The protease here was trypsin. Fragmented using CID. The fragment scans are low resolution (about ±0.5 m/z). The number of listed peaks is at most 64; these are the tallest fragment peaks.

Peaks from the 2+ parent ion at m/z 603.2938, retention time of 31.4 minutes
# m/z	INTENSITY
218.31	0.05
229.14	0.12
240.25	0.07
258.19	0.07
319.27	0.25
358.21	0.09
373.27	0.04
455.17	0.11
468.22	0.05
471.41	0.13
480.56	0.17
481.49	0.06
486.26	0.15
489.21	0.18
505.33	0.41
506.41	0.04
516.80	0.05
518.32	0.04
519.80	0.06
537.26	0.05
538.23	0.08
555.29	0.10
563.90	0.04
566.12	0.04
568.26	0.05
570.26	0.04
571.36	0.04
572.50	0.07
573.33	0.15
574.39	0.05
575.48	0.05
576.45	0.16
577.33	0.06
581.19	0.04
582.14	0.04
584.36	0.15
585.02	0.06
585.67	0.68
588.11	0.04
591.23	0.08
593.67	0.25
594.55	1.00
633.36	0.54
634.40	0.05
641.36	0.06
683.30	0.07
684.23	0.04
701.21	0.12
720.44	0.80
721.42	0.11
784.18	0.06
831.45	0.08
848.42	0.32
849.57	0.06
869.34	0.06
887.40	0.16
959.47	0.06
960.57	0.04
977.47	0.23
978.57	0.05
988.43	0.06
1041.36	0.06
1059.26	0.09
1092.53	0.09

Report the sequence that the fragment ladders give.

Given a precursor m/z of 603.2938 and a charge of 2+, the neutral mass equals 1204.573 Da.

y ladder, starting at 19.018 for water plus a proton, read from the C-terminus:
y2 218.31: +199.29 = possibly A + K/Q (order not shown)
y3 319.27: +100.96 = T
y4 505.33: +186.06 = W
y5 576.45: +71.12 = A
y6 633.36: +56.91 = G
y7 720.44: +87.08 = S
y8 848.42: +127.98 = K/Q
y9 977.47: +129.05 = E
y10 1092.53: +115.06 = D
Step from the last y ion to MH+: 113.05 = L/I

b ions in order from the N-terminus, measured from a proton (1.007):
b2 229.14: +228.13 = possibly D + L/I, or E + V, or M + P, or N + N (order not shown)
b3 358.21: +129.07 = E
b4 486.26: +128.05 = K/Q
b5 573.33: +87.07 = S
b ion 701.21: +127.88 = possibly K/Q, or A + G (order not shown)
b ion 887.40: +186.19 = W
b ion 988.43: +101.03 = T
The last b ion falls 199.14 short of MH+ minus water, which corresponds to possibly A + K/Q (order not shown)

Together the steps give LDE(K/Q)SGAWT[199.29 Da], with each open stretch written as its mass. L is written for L/I.

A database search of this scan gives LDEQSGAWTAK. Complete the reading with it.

- AK: calculated 199.132, observed 199.29
Whole peptide: calculated 1204.572 Da, measured 1204.573.

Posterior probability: 99%
Matched peaks: 218.31 [y2] | 229.14 [b2] | 319.27 [y3] | 358.21 [b3] | 468.22 [b4-H2O] | 486.26 [b4] | 489.21 [y9++] | 505.33 [y4] | 506.41 [y4 M+1] | 555.29 [b5-H2O] | 573.33 [b5] | 574.39 [b5 M+1] | 576.45 [y5] | 577.33 [y5 M+1] | 594.55 [precursor-H2O++] | 633.36 [y6] | 634.40 [y6 M+1] | 683.30 [b7-H2O] | 701.21 [b7] | 720.44 [y7] | 721.42 [y7 M+1] | 831.45 [y8-NH3] | 848.42 [y8] | 849.57 [y8 M+1] | 869.34 [b8-H2O] | 887.40 [b8] | 959.47 [y9-H2O] | 977.47 [y9] | 978.57 [y9 M+1] | 988.43 [b9] | 1092.53 [y10]